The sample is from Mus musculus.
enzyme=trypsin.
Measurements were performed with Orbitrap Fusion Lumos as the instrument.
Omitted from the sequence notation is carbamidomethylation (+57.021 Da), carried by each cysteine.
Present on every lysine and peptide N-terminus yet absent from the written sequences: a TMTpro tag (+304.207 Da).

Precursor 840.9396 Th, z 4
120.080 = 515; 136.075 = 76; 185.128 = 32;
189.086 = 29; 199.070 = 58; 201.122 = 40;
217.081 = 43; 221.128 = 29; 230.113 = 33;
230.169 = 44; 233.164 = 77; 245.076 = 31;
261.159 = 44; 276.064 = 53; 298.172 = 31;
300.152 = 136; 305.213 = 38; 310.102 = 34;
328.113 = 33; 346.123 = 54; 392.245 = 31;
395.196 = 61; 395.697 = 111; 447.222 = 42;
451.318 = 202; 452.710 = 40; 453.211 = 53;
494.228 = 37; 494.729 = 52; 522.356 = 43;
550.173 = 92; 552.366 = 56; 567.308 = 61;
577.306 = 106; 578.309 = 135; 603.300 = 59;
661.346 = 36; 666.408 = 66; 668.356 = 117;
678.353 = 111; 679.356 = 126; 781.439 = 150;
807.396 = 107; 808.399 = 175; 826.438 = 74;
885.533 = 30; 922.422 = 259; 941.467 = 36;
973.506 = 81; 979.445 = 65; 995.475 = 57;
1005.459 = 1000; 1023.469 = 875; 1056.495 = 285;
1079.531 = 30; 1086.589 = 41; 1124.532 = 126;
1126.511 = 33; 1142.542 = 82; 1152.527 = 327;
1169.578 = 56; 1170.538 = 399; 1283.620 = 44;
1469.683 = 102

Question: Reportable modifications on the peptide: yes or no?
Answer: No, none to report.

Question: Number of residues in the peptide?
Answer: Its length is 23 residues.

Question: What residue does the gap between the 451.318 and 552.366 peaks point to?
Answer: Gap: 101.048 | Match: threonine (T) | Residue mass: 101.048

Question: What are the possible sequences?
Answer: FDTLCDLYDTLTITQAVIFCNTK (prob. 99%)

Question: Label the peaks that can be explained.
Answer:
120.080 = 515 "imm F"; 136.075 = 76 "imm Y"; 185.128 = 32 "unknown";
189.086 = 29 "unknown"; 199.070 = 58 "unknown"; 201.122 = 40 "unknown";
217.081 = 43 "unknown"; 221.128 = 29 "unknown"; 230.113 = 33 "unknown";
230.169 = 44 "unknown"; 233.164 = 77 "unknown"; 245.076 = 31 "unknown";
261.159 = 44 "unknown"; 276.064 = 53 "unknown"; 298.172 = 31 "unknown";
300.152 = 136 "unknown"; 305.213 = 38 "cleaved tag"; 310.102 = 34 "unknown";
328.113 = 33 "unknown"; 346.123 = 54 "unknown"; 392.245 = 31 "unknown";
395.196 = 61 "unknown"; 395.697 = 111 "unknown"; 447.222 = 42 "unknown";
451.318 = 202 "y1"; 452.710 = 40 "unknown"; 453.211 = 53 "unknown";
494.228 = 37 "unknown"; 494.729 = 52 "unknown"; 522.356 = 43 "unknown";
550.173 = 92 "unknown"; 552.366 = 56 "y2"; 567.308 = 61 "b2";
577.306 = 106 "unknown"; 578.309 = 135 "unknown"; 603.300 = 59 "unknown";
661.346 = 36 "unknown"; 666.408 = 66 "y3"; 668.356 = 117 "b3";
678.353 = 111 "unknown"; 679.356 = 126 "unknown"; 781.439 = 150 "b4";
807.396 = 107 "unknown"; 808.399 = 175 "unknown"; 826.438 = 74 "y4";
885.533 = 30 "unknown"; 922.422 = 259 "unknown"; 941.467 = 36 "b5";
973.506 = 81 "y5"; 979.445 = 65 "unknown"; 995.475 = 57 "unknown";
1005.459 = 1000 "unknown"; 1023.469 = 875 "unknown"; 1056.495 = 285 "b6";
1079.531 = 30 "unknown"; 1086.589 = 41 "y6"; 1124.532 = 126 "unknown";
1126.511 = 33 "unknown"; 1142.542 = 82 "unknown"; 1152.527 = 327 "unknown";
1169.578 = 56 "b7"; 1170.538 = 399 "unknown"; 1283.620 = 44 "unknown";
1469.683 = 102 "unknown"